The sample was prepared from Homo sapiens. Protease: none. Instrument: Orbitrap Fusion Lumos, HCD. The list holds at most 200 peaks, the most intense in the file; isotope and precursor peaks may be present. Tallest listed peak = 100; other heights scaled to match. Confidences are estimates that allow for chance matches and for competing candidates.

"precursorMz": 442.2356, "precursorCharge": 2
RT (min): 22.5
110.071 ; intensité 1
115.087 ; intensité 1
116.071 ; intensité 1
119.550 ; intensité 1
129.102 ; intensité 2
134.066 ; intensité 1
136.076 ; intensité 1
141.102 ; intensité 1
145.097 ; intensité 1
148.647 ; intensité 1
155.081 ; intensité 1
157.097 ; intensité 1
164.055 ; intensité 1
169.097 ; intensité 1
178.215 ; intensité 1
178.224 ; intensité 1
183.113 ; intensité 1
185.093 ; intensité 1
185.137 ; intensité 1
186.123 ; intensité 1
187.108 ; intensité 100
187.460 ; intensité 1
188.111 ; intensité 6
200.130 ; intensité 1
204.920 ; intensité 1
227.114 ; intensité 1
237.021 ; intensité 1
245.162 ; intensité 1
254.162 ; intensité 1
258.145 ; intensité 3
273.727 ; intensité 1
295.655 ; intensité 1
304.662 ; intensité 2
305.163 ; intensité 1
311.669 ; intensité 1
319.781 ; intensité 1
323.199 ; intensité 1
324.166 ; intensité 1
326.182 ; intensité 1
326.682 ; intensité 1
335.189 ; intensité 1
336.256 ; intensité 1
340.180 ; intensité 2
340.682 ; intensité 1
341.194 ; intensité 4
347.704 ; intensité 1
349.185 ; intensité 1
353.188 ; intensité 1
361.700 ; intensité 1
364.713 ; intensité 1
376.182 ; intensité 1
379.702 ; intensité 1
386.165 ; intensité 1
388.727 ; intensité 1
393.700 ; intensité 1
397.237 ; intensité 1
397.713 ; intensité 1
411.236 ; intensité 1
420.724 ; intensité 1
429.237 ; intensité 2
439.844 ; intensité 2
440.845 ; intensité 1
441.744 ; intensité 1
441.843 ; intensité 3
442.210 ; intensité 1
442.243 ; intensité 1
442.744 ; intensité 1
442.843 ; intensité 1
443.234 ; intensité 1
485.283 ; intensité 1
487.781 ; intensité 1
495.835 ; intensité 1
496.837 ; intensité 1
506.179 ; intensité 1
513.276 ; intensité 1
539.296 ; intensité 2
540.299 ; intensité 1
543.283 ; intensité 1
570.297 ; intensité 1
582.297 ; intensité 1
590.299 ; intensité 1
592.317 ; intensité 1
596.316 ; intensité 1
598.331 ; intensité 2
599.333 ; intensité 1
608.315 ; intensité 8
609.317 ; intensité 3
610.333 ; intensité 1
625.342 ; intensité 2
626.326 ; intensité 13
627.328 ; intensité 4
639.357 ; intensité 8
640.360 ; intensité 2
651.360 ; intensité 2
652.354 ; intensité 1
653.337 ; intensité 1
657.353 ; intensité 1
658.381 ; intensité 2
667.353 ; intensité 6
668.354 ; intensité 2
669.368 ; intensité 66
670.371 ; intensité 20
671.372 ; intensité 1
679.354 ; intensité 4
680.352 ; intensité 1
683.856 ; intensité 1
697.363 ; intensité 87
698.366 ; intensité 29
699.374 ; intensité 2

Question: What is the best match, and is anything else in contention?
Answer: SPRPTSAPA (very strong, 99%)

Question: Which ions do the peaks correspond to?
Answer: 157.097 (a(2)) | 169.097 (y(2)-H2O) | 185.093 (b(2)) | 187.108 (y(2)) | 188.111 (y(2) isotope) | 254.162 (internal PR) | 258.145 (y(3)) | 304.662 (b(6)-H2O 2+) | 305.163 (b(6)-H2O 2+ isotope) | 324.166 (b(3)-NH3) | 340.180 (b(7)-H2O 2+) | 340.682 (b(7)-H2O 2+ isotope) | 341.194 (b(3)) | 349.185 (b(7) 2+) | 397.713 (b(8) 2+) | 442.243 (internal RPTS) | 539.296 (b(5)) | 540.299 (b(5) isotope) | 598.331 (a(6)) | 599.333 (a(6) isotope) | 608.315 (b(6)-H2O) | 609.317 (b(6)-H2O isotope) | 610.333 (internal PRPTSA) | 626.326 (b(6)) | 627.328 (b(6) isotope) | 669.368 (a(7)) | 670.371 (a(7) isotope) | 671.372 (a(7) 2nd isotope) | 679.354 (b(7)-H2O) | 680.352 (b(7)-H2O isotope) | 697.363 (b(7)) | 698.366 (b(7) isotope) | 699.374 (b(7) 2nd isotope)

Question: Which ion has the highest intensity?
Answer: Identity of m/z 187.108: y(2) - the last 2 residues (PA), charge 1+.

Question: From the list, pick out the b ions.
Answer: b2, b3, b5, b6, b7 and b8.

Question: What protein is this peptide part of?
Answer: Protein 4.1 (EPB41, P11171), residues 555 to 563.